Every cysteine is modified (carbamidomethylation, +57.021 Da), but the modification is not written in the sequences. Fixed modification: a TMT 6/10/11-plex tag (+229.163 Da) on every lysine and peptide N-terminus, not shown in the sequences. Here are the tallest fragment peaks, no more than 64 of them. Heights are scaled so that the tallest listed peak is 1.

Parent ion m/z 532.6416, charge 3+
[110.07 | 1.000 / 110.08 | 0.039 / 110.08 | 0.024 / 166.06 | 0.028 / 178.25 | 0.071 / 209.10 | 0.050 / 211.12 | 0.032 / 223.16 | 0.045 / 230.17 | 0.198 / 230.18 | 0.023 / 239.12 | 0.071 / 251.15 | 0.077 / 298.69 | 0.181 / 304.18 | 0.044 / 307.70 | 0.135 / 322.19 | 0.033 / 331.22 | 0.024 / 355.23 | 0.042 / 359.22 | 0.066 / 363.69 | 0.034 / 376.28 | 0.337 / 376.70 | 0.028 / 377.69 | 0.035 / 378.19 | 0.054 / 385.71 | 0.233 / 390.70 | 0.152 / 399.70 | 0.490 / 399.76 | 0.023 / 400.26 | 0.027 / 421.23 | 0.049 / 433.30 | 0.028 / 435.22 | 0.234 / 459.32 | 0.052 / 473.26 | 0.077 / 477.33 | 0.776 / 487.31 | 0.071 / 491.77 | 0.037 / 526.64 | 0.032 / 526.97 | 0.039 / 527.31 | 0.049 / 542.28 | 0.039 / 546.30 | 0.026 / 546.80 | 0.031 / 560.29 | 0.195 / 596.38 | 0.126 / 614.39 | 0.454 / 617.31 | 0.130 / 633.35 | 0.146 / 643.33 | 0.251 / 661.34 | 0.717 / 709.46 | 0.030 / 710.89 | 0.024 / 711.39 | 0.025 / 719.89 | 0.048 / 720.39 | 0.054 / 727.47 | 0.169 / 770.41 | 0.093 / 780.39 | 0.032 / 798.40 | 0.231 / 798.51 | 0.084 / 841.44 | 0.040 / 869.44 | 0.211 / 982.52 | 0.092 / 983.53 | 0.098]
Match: ENSTHALHTK - 99%
PTMs: only the fixed ones; Precursor mass error: +12.3 ppm; Intensity explained: 87%; Protein match: Recombinase RmuC (Dhaf_3231, B8G1J7); Residues: 32-41; Taxon: Desulfitobacterium hafniense; Residues whose order the peaks leave open: none
Fragment annotation: immonium H at 110.07 | y2 at 477.33 | b4 at 661.34 | b5++ at 399.70 | y3 at 614.39 | y1 at 376.28 | b4-H2O at 643.33 | b6++ at 435.22 | b5 at 798.40 | b6 at 869.44 | tag ion at 230.17 | b3 at 560.29 | y3-H2O++ at 298.69 | y4 at 727.47 | b5-H2O++ at 390.70 | a4 at 633.35 | y3++ at 307.70 | y3-H2O at 596.38 | b7 13C at 983.53 | a5 at 770.41 | b7 at 982.52 | y5 at 798.51 | b2 at 473.26 | internal LH at 251.15 | internal TH at 239.12 | b1 at 359.22 | y2-H2O at 459.32 | internal HA at 209.10 | prec-H2O+++ 13C2 at 527.31 | internal LH-CO at 223.16 | y4-H2O++ at 355.23 | a6 at 841.44 | b3-H2O at 542.28 | prec-H2O+++ 13C at 526.97 | b7++ at 491.77 | internal HAL at 322.19 | prec-H2O+++ at 526.64 | b5-H2O at 780.39 | internal TH-CO at 211.12 | y4-H2O at 709.46 | a1 at 331.22 | y5++ at 399.76

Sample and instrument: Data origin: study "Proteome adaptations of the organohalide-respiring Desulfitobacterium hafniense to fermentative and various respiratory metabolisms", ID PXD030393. This sample is of Desulfitobacterium hafniense DCB-2 origin. Conditions of this sample: strain: DCB-2; material: cells; extract: OFF-Gel peptide fraction; fraction: 10. Protease used: trypsin. Data were collected with HCD fragmentation on Orbitrap Fusion Lumos.